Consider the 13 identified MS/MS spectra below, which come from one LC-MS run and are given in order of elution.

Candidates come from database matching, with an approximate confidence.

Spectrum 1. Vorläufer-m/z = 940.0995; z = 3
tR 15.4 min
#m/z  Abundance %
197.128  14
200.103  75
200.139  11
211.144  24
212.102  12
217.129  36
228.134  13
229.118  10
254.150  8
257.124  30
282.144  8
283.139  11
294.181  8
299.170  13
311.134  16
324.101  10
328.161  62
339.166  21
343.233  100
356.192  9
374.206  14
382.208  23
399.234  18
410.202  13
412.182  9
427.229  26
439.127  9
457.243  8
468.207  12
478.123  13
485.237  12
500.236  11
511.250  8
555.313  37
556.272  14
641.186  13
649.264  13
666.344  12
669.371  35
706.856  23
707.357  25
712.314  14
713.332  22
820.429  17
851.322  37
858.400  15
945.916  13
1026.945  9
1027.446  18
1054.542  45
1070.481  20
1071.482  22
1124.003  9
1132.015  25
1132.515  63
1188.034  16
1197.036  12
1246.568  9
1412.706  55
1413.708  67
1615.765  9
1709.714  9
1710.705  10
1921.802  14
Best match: AGAQVEPLYC(cam)DSDPNFPHHQPDPVK, 90%
Mods: carbamidomethylation on C10
Explained intensity: 70%
Protein match: Phosphomannomutase/phosphoglucomutase (PMM /PGM) (COPRO5265_0166, B5Y6Y9)
Protein's organism: Coprothermobacter proteolyticus
Annotation: 197.128 (int PV) | 200.103 (b3) | 200.139 (int QV-CO) | 211.144 (int PL) | 212.102 (int PN) | 228.134 (int QV) | 229.118 (int VE) | 257.124 (int GAQ) | 299.170 (int AQV) | 311.134 (b4-NH3) | 324.101 (int YC(cam)) | 328.161 (b4) | 343.233 (y3) | 356.192 (int GAQV) | 374.206 (int PLY) | 399.234 (a5) | 410.202 (b5-NH3) | 427.229 (b5) | 439.127 (int YC(cam)D) | 478.123 (int C(cam)DSD) | 500.236 (int PHHQ) | 555.313 (y5) | 556.272 (b6) | 649.264 (int PLYC(cam)D) | 666.344 (y6-NH3) | 706.856 (y12 2+) | 707.357 (y12 2+ iso1) | 712.314 (int PHHQPD) | 820.429 (y7) | 1026.945 (y17 2+) | 1027.446 (y17 2+ iso1) | 1054.542 (y9) | 1071.482 (b10-H2O) | 1132.015 (y19 2+) | 1132.515 (y19 2+ iso1) | 1412.706 (y12) | 1413.708 (y12 iso1)

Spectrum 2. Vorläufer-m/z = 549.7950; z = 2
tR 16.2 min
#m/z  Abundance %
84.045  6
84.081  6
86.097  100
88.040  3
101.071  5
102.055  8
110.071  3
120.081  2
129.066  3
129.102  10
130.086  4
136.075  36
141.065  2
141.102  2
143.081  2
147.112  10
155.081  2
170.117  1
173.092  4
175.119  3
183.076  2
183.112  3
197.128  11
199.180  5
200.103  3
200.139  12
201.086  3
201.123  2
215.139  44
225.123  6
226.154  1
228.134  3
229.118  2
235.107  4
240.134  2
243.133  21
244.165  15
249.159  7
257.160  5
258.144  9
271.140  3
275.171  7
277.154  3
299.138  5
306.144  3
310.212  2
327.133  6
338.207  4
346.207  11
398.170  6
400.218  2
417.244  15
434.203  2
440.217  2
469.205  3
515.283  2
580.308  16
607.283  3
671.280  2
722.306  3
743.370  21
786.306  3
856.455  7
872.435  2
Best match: ELIYYAAQK, 99%
Mods: none
Explained intensity: 80%
Protein match: GTPase Obg (obg, A3DBS5)
Protein's organism: Acetivibrio thermocellus
Annotation: 84.045 (immonium E-H2O) | 84.081 (immonium K-NH3) | 86.097 (immonium L/I) | 101.071 (immonium Q) | 102.055 (a1) | 129.102 (y1-H2O) | 130.086 (y1-NH3) | 136.075 (immonium Y) | 143.081 (int AA) | 147.112 (y1) | 200.103 (int AQ) | 215.139 (a2) | 225.123 (b2-H2O) | 235.107 (int YA) | 243.133 (b2) | 249.159 (int IY-CO) | 257.160 (y2-H2O) | 258.144 (y2-NH3) | 271.140 (int AAQ) | 275.171 (y2) | 277.154 (int IY) | 299.138 (int YY-CO) | 306.144 (int YAA) | 327.133 (int YY) | 338.207 (b3-H2O) | 346.207 (y3) | 398.170 (int YYA) | 400.218 (y4-NH3) | 417.244 (y4) | 434.203 (int YAAQ) | 440.217 (int IYY) | 469.205 (int YYAA) | 580.308 (y5) | 743.370 (y6) | 856.455 (y7)

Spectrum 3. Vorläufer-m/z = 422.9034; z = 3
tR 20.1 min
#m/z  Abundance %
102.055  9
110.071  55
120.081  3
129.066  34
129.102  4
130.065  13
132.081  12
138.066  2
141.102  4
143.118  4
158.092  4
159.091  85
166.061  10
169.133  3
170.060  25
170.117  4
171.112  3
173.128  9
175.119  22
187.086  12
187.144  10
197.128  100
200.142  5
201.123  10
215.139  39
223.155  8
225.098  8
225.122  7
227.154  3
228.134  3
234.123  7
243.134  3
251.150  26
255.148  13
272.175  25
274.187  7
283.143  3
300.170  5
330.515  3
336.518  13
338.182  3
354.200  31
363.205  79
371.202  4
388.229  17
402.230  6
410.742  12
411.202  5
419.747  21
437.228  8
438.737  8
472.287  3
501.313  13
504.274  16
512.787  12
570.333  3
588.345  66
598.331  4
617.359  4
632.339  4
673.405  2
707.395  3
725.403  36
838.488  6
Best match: EIWLHSLNVR, 99%
Mods: none
Explained intensity: 67%
Protein match: CRISPR-associated RAMP protein Csx10 (Cthe_2053, A3DH31)
Protein's organism: Acetivibrio thermocellus
Annotation: 102.055 (a1) | 110.071 (immonium H) | 158.092 (y1-NH3) | 159.091 (immonium W) | 173.128 (int SL-CO) | 175.119 (y1) | 201.123 (int SL) | 215.139 (a2) | 223.155 (int LH-CO) | 225.098 (int HS) | 225.122 (b2-H2O) | 228.134 (int LN) | 243.134 (b2) | 251.150 (int LH) | 272.175 (int IW-CO) | 274.187 (y2) | 300.170 (int IW) | 338.182 (int LHS) | 354.200 (y6-H2O 2+) | 363.205 (y6 2+) | 371.202 (y3-NH3) | 388.229 (y3) | 410.742 (y7-H2O 2+) | 411.202 (b3-H2O) | 419.747 (y7 2+) | 437.228 (int WLH) | 501.313 (y4) | 504.274 (y8-NH3 2+) | 512.787 (y8 2+) | 570.333 (y5-H2O) | 588.345 (y5) | 707.395 (y6-H2O) | 725.403 (y6) | 838.488 (y7)

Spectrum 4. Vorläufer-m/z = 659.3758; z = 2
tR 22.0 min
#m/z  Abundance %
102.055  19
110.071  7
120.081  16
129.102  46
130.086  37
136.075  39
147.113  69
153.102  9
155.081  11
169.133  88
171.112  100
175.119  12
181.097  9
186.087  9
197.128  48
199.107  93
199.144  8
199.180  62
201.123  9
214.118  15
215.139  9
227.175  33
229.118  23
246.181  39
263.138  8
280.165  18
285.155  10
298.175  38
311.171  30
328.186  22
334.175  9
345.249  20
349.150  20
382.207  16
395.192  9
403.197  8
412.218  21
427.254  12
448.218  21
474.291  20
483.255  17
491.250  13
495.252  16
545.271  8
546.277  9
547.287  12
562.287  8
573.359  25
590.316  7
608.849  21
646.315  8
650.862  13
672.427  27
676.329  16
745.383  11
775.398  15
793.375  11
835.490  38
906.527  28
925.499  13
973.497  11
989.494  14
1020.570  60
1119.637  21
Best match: TPVNAYVVEVVK, 99%
Mods: none
Explained intensity: 81%
Protein match: 4-hydroxy-3-methylbut-2-enyl diphosphate reductase (ispH, A3DDC0)
Protein's organism: Acetivibrio thermocellus
Annotation: 102.055 (immonium E) | 129.102 (y1-H2O) | 130.086 (y1-NH3) | 136.075 (immonium Y) | 147.113 (y1) | 169.133 (int PV-CO) | 171.112 (a2) | 181.097 (b2-H2O) | 186.087 (int NA) | 197.128 (int PV) | 199.107 (b2) | 199.144 (int VV) | 201.123 (int VE-CO) | 214.118 (int VN) | 229.118 (int VE) | 246.181 (y2) | 263.138 (int YV) | 280.165 (b3-H2O) | 285.155 (int VNA) | 298.175 (b3) | 311.171 (int PVN) | 328.186 (int VVE) | 334.175 (int AYV) | 345.249 (y3) | 349.150 (int NAY) | 382.207 (int PVNA) | 395.192 (b4-NH3) | 412.218 (b4) | 427.254 (int VVEV) | 448.218 (int VNAY) | 474.291 (y4) | 483.255 (b5) | 491.250 (int YVVE) | 545.271 (int PVNAY) | 573.359 (y5) | 608.849 (y11 2+) | 646.315 (b6) | 650.862 (prec-NH3 2+) | 672.427 (y6) | 745.383 (b7) | 835.490 (y7) | 906.527 (y8) | 973.497 (b9) | 1020.570 (y9) | 1119.637 (y10)

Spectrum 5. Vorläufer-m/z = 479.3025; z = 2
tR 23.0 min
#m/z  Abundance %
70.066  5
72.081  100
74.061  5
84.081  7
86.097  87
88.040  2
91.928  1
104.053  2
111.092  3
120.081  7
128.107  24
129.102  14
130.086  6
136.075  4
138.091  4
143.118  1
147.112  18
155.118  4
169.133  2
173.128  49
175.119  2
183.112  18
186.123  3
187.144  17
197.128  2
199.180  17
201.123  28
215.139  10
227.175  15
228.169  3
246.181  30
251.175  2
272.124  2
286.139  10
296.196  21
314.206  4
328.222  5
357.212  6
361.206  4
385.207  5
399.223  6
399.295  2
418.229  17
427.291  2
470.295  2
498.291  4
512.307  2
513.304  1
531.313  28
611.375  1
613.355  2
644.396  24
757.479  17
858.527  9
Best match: VTLLIGDVK, 99%
Mods: none
Explained intensity: 88%
Protein match: DUF4340 domain-containing protein (Cthe_2709, A3DIX9)
Protein's organism: Acetivibrio thermocellus
Annotation: 72.081 (immonium V) | 74.061 (immonium T) | 84.081 (immonium K-NH3) | 86.097 (immonium L/I) | 88.040 (immonium D) | 129.102 (y1-H2O) | 130.086 (y1-NH3) | 147.112 (y1) | 173.128 (a2) | 183.112 (b2-H2O) | 187.144 (int TL-CO) | 197.128 (int TL-H2O) | 199.180 (int LL-CO) | 201.123 (b2) | 215.139 (int TL) | 227.175 (int LL) | 228.169 (y2-H2O) | 246.181 (y2) | 272.124 (int GDV) | 286.139 (int IGD) | 296.196 (b3-H2O) | 314.206 (b3) | 328.222 (int TLL) | 361.206 (y3) | 385.207 (int IGDV) | 399.223 (int LIGD) | 399.295 (a4) | 418.229 (y4) | 427.291 (b4) | 470.295 (prec-H2O 2+) | 513.304 (y5-H2O) | 531.313 (y5) | 644.396 (y6) | 757.479 (y7) | 858.527 (y8)

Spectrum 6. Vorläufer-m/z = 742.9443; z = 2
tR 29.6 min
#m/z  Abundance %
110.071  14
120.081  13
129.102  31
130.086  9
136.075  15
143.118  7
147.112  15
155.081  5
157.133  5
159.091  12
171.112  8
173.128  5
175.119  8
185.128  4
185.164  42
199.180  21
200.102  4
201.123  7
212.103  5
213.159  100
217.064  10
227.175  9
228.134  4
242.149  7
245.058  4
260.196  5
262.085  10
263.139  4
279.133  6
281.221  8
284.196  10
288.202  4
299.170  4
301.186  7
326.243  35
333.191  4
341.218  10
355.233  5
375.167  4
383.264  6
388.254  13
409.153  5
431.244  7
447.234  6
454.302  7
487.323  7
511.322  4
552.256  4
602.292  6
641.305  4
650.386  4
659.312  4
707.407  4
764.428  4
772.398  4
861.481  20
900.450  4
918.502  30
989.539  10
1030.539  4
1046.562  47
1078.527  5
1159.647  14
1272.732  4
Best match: IVIIGAGPGGYVGAIK, 99%
Mods: none
Explained intensity: 76%
Protein match: Dihydrolipoyl dehydrogenase (LPD, F4LVP7)
Protein's organism: Tepidanaerobacter acetatoxydans
Annotation: 129.102 (y1-H2O) | 130.086 (y1-NH3) | 136.075 (immonium Y) | 143.118 (int IG-CO) | 147.112 (y1) | 155.081 (int GP) | 157.133 (int AI-CO) | 171.112 (int IG) | 185.128 (int AI) | 185.164 (a2) | 199.180 (int II-CO) | 212.103 (int GPG) | 213.159 (b2) | 227.175 (int II) | 228.134 (int VGA) | 242.149 (int IGA) | 260.196 (y2) | 263.139 (int YV) | 284.196 (int IIG) | 299.170 (int IGAG) | 326.243 (b3) | 341.218 (int VGAI) | 355.233 (int IIGA) | 375.167 (int PGGY) | 383.264 (int VIIG) | 388.254 (y4) | 431.244 (y9 2+) | 487.323 (y5) | 650.386 (y6) | 707.407 (y7) | 764.428 (y8) | 861.481 (y9) | 918.502 (y10) | 989.539 (y11) | 1046.562 (y12) | 1159.647 (y13) | 1272.732 (y14)

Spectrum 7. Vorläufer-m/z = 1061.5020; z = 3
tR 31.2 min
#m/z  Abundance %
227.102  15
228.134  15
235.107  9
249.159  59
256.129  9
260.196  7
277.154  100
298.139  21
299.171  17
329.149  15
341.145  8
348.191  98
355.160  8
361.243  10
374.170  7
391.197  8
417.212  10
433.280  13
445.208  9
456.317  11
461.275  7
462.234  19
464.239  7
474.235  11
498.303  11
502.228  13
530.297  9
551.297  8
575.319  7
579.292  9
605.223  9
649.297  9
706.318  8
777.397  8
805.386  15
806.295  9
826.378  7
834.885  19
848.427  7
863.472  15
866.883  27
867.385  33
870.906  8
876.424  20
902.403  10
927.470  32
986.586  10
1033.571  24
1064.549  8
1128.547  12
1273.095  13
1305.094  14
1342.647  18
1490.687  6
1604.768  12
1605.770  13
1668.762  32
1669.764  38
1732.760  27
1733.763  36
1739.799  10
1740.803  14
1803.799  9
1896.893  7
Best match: LYAINPEAGFFGVAPGTSM(ox)DSNPNAM(ox)HTIK, 90%
Mods: oxidation on M19 and oxidation on M26
Explained intensity: 71%
Protein match: Phosphoenolpyruvate carboxykinase [GTP] (pckG, A3DJE3)
Protein's organism: Acetivibrio thermocellus
Annotation: 228.134 (int GVA) | 249.159 (a2) | 256.129 (int PGT) | 260.196 (y2) | 277.154 (b2) | 298.139 (int PEA) | 299.171 (int AIN) | 341.145 (int NPE) | 348.191 (b3) | 355.160 (int PEAG) | 361.243 (y3) | 433.280 (a4) | 461.275 (b4) | 462.234 (int YAIN) | 464.239 (y8 2+) | 498.303 (y4) | 502.228 (int PEAGF) | 575.319 (b5) | 605.223 (int PGTSM(ox)D) | 649.297 (int PEAGFF) | 834.885 (y16-CH4SO 2+) | 863.472 (y8-CH4SO) | 866.883 (y16 2+) | 867.385 (y16 2+ iso1) | 902.403 (y17 2+) | 927.470 (y8) | 1064.549 (y10-CH4SO) | 1128.547 (y10) | 1668.762 (y16-CH4SO) | 1669.764 (y16-CH4SO iso1) | 1732.760 (y16) | 1733.763 (y16 iso1) | 1739.799 (y17-CH4SO) | 1740.803 (y17-CH4SO iso1) | 1803.799 (y17)

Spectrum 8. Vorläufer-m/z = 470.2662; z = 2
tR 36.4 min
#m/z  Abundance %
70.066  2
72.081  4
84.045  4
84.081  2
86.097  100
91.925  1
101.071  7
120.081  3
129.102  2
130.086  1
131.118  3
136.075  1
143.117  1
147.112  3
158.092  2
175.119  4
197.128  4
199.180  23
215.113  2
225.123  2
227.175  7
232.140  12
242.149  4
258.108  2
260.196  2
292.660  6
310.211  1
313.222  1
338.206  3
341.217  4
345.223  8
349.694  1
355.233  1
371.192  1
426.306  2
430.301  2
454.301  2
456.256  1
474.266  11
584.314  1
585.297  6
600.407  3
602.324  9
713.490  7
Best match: (pyro)-QLLQELGR, 99%
Mods: cyclisation to pyroglutamate on the N-terminus
Explained intensity: 83%
Annotation: 84.045 (a1) | 86.097 (immonium L/I) | 101.071 (immonium Q) | 158.092 (y1-NH3) | 175.119 (y1) | 197.128 (a2) | 199.180 (int LL-CO) | 215.113 (y2-NH3) | 225.123 (b2) | 227.175 (int LL) | 232.140 (y2) | 242.149 (int LQ) | 258.108 (int QE) | 292.660 (y5-H2O 2+) | 310.211 (a3) | 338.206 (b3) | 345.223 (y3) | 349.694 (y6-NH3 2+) | 355.233 (int LLQ) | 371.192 (int LQE) | 456.256 (y4-H2O) | 474.266 (y4) | 584.314 (y5-H2O) | 585.297 (y5-NH3) | 602.324 (y5)

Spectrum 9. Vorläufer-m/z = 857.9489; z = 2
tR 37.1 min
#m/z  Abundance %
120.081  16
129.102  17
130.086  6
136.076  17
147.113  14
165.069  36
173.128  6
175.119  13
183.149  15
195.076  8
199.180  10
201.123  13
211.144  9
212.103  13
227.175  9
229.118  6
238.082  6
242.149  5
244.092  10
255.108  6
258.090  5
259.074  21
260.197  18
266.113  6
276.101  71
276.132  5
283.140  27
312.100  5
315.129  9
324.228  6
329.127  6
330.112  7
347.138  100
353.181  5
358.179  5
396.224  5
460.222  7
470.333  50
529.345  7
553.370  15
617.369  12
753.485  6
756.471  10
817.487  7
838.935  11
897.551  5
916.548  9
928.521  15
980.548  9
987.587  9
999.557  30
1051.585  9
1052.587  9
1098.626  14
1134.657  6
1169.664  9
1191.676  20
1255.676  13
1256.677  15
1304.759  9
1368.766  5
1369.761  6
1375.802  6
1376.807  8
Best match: M(ox)QALGFAYSIM(ox)PILK, 99%
Mods: oxidation on M1 and oxidation on M11
Explained intensity: 76%
Protein match: PTS system fructose/mannose-specific IIC component (COPRO5265_1497, B5Y675)
Protein's organism: Coprothermobacter proteolyticus
Annotation: 120.081 (immonium F) | 129.102 (y1-H2O) | 130.086 (y1-NH3) | 136.076 (immonium Y) | 147.113 (y1) | 173.128 (int SI-CO) | 183.149 (int PI-CO) | 199.180 (int IL-CO) | 201.123 (int SI) | 211.144 (int PI) | 212.103 (b2-CH4SO) | 227.175 (int IL) | 242.149 (int ALG) | 258.090 (b2-H2O) | 259.074 (b2-NH3) | 260.197 (y2) | 276.101 (b2) | 276.132 (int GFA) | 283.140 (b3-CH4SO) | 324.228 (int PIL) | 329.127 (b3-H2O) | 330.112 (b3-NH3) | 347.138 (b3) | 358.179 (int IM(ox)P) | 396.224 (b4-CH4SO) | 460.222 (b4) | 470.333 (y4) | 553.370 (y5-CH4SO) | 617.369 (y5) | 753.485 (y7-CH4SO) | 817.487 (y7) | 916.548 (y8-CH4SO) | 980.548 (y8) | 987.587 (y9-CH4SO) | 1051.585 (y9) | 1052.587 (y9 iso1) | 1134.657 (y10-CH4SO) | 1191.676 (y11-CH4SO) | 1255.676 (y11) | 1256.677 (y11 iso1) | 1304.759 (y12-CH4SO) | 1368.766 (y12) | 1369.761 (y12 iso1) | 1375.802 (y13-CH4SO) | 1376.807 (y13-CH4SO iso1)

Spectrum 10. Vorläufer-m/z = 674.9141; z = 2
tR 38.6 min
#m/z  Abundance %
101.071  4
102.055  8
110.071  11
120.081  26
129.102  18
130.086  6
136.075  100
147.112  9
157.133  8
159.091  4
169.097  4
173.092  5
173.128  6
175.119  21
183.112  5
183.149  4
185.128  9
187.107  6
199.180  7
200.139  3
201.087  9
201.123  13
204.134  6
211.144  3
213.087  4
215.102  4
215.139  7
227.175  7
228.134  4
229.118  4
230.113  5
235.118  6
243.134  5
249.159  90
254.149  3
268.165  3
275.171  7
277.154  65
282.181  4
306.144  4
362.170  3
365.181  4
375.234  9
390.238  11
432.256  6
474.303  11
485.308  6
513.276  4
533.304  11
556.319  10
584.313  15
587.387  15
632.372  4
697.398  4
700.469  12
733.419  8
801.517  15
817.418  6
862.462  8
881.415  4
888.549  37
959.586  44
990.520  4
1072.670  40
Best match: YLLASTLLVTVR, 99%
Mods: none
Explained intensity: 66%
Protein match: Phenylalanine and histidine ammonia-lyase (COPRO5265_0906, B5Y8Z0)
Protein's organism: Coprothermobacter proteolyticus
Annotation: 136.075 (immonium Y) | 157.133 (int LA-CO) | 173.128 (int VT-CO) | 175.119 (y1) | 183.112 (int VT-H2O) | 185.128 (int LA) | 199.180 (int LL-CO) | 201.123 (int VT) | 215.139 (int TL) | 227.175 (int LL) | 249.159 (a2) | 277.154 (b2) | 375.234 (y3) | 390.238 (b3) | 474.303 (y4) | 587.387 (y5) | 700.469 (y6) | 801.517 (y7) | 888.549 (y8) | 959.586 (y9) | 1072.670 (y10)

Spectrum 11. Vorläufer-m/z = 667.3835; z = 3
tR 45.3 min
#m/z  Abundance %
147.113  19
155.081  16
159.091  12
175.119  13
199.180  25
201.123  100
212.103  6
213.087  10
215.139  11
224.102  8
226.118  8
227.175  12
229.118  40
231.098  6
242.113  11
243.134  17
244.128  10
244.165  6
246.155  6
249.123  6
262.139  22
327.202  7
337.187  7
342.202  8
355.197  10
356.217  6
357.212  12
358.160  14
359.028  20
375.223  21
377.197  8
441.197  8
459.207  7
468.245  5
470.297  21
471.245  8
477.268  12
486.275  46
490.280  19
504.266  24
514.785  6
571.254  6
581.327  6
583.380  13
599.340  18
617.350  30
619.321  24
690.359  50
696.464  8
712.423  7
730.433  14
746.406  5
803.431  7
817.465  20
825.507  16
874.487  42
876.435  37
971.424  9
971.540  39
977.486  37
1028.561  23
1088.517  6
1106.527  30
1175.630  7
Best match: LIKDILEFGPGSIIELDK, 99%
Mods: none
Explained intensity: 61%
Protein match: CheC, inhibitor of MCP methylation / FliN fusion protein (Cthe_0478, A3DCN7)
Protein's organism: Acetivibrio thermocellus
Annotation: 147.113 (y1) | 155.081 (int GP) | 199.180 (a2) | 201.123 (int SI) | 212.103 (int GPG) | 215.139 (int LE-CO) | 224.102 (int PGS-H2O) | 227.175 (b2) | 242.113 (int PGS) | 243.134 (int LE) | 244.128 (y2-H2O) | 262.139 (y2) | 342.202 (int DIL) | 355.197 (int PGSI) | 356.217 (int ILE) | 357.212 (y3-H2O) | 375.223 (y3) | 470.297 (b4) | 471.245 (int DILE) | 477.268 (y9-H2O 2+) | 486.275 (y9 2+) | 504.266 (y4) | 514.785 (y10 2+) | 583.380 (b5) | 599.340 (y5-H2O) | 617.350 (y5) | 696.464 (b6) | 712.423 (y6-H2O) | 730.433 (y6) | 817.465 (y7) | 825.507 (b7) | 874.487 (y8) | 971.540 (y9) | 1028.561 (y10) | 1175.630 (y11)
Probably co-isolated: DIETWAEIMAR [z=2] - 175.119 (y1) | 229.118 (b2) | 246.155 (y2) | 358.160 (b3) | 377.197 (y3) | 459.207 (b4) | 490.280 (y4) | 619.321 (y5) | 690.359 (y6) | 876.435 (y7) | 977.486 (y8) | 1106.527 (y9)

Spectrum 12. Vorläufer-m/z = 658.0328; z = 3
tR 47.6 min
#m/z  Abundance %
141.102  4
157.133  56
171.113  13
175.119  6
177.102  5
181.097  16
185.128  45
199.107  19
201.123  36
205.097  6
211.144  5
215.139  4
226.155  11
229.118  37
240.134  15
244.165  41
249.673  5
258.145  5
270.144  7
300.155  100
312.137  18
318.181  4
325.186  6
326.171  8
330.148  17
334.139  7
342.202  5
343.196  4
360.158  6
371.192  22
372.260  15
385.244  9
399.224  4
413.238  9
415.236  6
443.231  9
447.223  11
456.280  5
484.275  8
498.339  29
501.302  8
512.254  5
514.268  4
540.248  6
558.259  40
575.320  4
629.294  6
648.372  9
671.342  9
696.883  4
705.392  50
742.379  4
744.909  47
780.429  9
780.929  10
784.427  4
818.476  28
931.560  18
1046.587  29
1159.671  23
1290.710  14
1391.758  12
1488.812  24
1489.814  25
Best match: LADLAPTMLDILGFEKPK, 99%
Mods: none
Explained intensity: 89%
Protein match: 2,3-bisphosphoglycerate-independent phosphoglycerate mutase (gpmI, A3DBQ2)
Protein's organism: Acetivibrio thermocellus
Annotation: 157.133 (a2) | 171.113 (int LG) | 177.102 (int GF-CO) | 181.097 (int PT-H2O) | 185.128 (b2) | 199.107 (int PT) | 201.123 (int DL-CO) | 205.097 (int GF) | 226.155 (y2-H2O) | 229.118 (int DL) | 240.134 (int EK-H2O) | 244.165 (y2) | 258.145 (int EK) | 270.144 (int APT) | 300.155 (b3) | 312.137 (int PTM-H2O) | 318.181 (int LGF) | 330.148 (int PTM) | 334.139 (int GFE) | 342.202 (int LDI) | 360.158 (int MLD) | 371.192 (int ADLA) | 372.260 (y3) | 385.244 (a4) | 399.224 (int DILG) | 413.238 (b4) | 443.231 (int PTML) | 447.223 (int LGFE) | 456.280 (a5) | 484.275 (b5) | 501.302 (y4) | 558.259 (int PTMLD) | 648.372 (y5) | 671.342 (int PTMLDI) | 705.392 (y6) | 744.909 (y13 2+) | 780.429 (y14 2+) | 780.929 (y14 2+ iso1) | 818.476 (y7) | 931.560 (y8) | 1046.587 (y9) | 1159.671 (y10) | 1290.710 (y11) | 1391.758 (y12) | 1488.812 (y13) | 1489.814 (y13 iso1)

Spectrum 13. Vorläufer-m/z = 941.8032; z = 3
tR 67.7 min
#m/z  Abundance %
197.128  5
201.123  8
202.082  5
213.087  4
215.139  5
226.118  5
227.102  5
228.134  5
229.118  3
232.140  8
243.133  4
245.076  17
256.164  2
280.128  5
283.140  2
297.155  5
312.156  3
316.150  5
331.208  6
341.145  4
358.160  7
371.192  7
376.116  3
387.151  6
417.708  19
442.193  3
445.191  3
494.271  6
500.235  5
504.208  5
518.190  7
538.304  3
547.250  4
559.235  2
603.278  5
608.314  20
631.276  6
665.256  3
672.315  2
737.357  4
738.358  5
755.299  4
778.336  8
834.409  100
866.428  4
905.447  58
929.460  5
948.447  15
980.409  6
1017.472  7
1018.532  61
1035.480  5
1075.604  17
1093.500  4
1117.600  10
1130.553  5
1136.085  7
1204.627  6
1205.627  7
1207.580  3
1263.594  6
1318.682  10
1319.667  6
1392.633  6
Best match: IAADEMFGLSIDELNSVLAPENYVGR, 99%
Mods: none
Explained intensity: 81%
Protein match: Adenylosuccinate lyase (Cthe_0741, A3DDE7)
Protein's organism: Acetivibrio thermocellus
Annotation: 201.123 (int LS) | 202.082 (int NS) | 215.139 (int EL-CO) | 227.102 (int PE) | 228.134 (int LN) | 229.118 (int ID) | 232.140 (y2) | 243.133 (int EL) | 245.076 (int DE) | 256.164 (b3) | 316.150 (int SID) | 331.208 (y3) | 341.145 (int PEN) | 358.160 (int IDE) | 371.192 (b4) | 376.116 (int DEM) | 387.151 (int AADE) | 417.708 (y7 2+) | 445.191 (int SIDE) | 494.271 (y4) | 500.235 (b5) | 504.208 (int PENY) | 603.278 (a6) | 608.314 (y5) | 631.276 (b6) | 737.357 (y6) | 778.336 (b7) | 834.409 (y7) | 905.447 (y8) | 948.447 (b9) | 1017.472 (b10-H2O) | 1018.532 (y9) | 1035.480 (b10) | 1117.600 (y10) | 1130.553 (b11-H2O) | 1204.627 (y11) | 1205.627 (y11 iso1) | 1263.594 (b12) | 1318.682 (y12) | 1392.633 (b13)

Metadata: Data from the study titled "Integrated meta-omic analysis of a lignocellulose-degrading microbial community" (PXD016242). Sample details: organism: SEM1b microbial consortium (Ruminiclostridium thermocellum, Coprothermobacter proteolyticus, Methanothermobacter thermautotrophicus and others); material: cells from culture; medium: spruce cellulose medium; time: 18 h. The sample was digested using trypsin. Mass spectrometer: Q Exactive. Fragmentation method: HCD.